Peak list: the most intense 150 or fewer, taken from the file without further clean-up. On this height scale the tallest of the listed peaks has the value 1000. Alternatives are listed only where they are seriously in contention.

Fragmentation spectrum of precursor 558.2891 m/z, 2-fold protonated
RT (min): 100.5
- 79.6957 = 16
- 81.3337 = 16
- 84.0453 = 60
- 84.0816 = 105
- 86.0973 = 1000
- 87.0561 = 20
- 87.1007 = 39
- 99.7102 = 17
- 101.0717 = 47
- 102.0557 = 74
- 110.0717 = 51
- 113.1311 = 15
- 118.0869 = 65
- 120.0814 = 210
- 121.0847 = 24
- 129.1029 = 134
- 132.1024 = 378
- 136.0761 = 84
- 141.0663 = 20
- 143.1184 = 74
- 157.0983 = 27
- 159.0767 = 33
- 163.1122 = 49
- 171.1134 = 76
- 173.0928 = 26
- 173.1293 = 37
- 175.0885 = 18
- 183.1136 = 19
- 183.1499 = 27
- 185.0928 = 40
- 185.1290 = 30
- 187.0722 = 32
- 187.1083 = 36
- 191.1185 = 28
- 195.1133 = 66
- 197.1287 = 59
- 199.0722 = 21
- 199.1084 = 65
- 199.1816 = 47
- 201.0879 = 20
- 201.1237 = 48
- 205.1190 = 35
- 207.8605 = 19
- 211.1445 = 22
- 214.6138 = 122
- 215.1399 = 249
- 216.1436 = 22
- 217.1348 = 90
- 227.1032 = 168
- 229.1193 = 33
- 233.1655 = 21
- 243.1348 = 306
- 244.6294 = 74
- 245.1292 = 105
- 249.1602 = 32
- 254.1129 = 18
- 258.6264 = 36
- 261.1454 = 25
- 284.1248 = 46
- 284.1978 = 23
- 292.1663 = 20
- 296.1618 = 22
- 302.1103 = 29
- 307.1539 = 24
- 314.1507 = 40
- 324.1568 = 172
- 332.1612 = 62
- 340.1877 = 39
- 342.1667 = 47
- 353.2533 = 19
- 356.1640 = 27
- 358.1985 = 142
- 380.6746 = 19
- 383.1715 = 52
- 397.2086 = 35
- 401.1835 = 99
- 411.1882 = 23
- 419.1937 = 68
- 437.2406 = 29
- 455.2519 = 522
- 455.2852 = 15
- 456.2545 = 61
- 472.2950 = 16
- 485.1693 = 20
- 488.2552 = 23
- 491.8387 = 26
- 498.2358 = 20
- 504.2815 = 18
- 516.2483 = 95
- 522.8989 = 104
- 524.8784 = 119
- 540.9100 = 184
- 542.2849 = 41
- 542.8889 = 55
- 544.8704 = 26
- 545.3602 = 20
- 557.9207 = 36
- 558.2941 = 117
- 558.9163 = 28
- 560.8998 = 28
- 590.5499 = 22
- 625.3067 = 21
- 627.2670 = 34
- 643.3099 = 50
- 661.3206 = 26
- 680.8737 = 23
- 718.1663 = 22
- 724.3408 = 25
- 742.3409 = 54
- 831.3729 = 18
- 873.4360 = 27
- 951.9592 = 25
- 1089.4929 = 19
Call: IEPFSSPPEL [0.99]
Elemental formula: C52H78N10O17
Explained intensity: 57%
Cleavages seen: 7 of 9
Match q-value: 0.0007
Source protein: Elongin-B (ELOB, Q15370)
Marked peaks: 84.0453 E-H2O immonium, 86.0973 L/I immonium, 87.1007 L/I immonium isotope, 102.0557 E immonium, 120.0814 F immonium, 121.0847 F immonium isotope, 132.1024 y1+, 157.0983 internal-SP-CO, 185.0928 internal-SP, 195.1133 internal-PP, 199.1084 internal-EP-CO, 215.1399 a2+, 216.1436 a2+ isotope, 217.1348 internal-PF-CO, 227.1032 internal-EP, 243.1348 b2+, 245.1292 internal-PF, 261.1454 y2+, 314.1507 internal-PFS-H2O, 324.1568 internal-PPE, 332.1612 internal-PFS, 340.1877 b3+, 358.1985 y3+, 411.1882 internal-SPPE, 419.1937 internal-PFSS, 437.2406 y4-H2O+, 455.2519 y4+, 456.2545 y4+ isotope, 516.2483 internal-PFSSP, 542.2849 y5+, 643.3099 b6-H2O+, 661.3206 b6+, 873.4360 y8+

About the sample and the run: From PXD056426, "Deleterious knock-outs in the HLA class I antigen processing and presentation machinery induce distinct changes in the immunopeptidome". Organism: Homo sapiens. Conditions of this sample: strain: HAP1; material: cultured cells; extract: HLA class I immunopeptides (W6/32 immunoprecipitation). These are peptides measured without any protease digest. The mass spectrometer used was Q Exactive HF, with HCD as the fragmentation method.